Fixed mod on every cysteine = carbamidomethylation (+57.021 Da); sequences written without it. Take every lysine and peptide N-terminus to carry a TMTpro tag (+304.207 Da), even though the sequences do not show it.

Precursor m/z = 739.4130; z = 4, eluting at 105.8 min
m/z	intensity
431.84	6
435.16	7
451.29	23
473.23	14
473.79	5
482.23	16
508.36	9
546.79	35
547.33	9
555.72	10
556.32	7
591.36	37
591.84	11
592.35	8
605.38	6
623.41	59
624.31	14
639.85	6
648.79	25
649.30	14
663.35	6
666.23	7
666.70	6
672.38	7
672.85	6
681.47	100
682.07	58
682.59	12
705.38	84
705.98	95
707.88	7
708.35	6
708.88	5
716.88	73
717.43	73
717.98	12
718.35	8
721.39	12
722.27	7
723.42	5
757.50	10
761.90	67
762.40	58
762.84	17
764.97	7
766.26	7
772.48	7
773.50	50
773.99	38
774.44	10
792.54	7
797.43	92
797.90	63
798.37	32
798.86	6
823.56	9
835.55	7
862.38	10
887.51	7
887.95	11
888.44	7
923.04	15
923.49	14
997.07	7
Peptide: SAEAGAATFADLIAPAVTAVSLN[+0.9840]GK
Chance of being right: 95%
Modifications: deamidation on N23 | Elemental formula: C119[13C]14H218N28[15N]4O42 | Precursor error: -1.0 ppm | Matched intensity: 43% | Backbone bonds with an ion: 11 of 24 | Protein's organism: Streptomyces formicae | Observed mass: 2953.623 Da
Peak assignments:
451.29  y1
508.36  y2
605.38  y3-18
623.41  y3
624.31  y3 iso1
663.35  b4
681.47  y11(2+)
705.38  b12(2+)
716.88  y12(2+)
761.90  b13(2+)
773.50  y13(2+)
797.43  b14(2+)
823.56  y5
862.38  b7
887.95  y15(2+)
923.04  y16(2+)

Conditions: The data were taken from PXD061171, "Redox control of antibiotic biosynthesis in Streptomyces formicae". Sample organism: Streptomyces formicae. Proteins were proteolysed with trypsin. MS/MS on Orbitrap Eclipse, fragmentation by CID. Expect fragment mass errors of up to 0.5 m/z.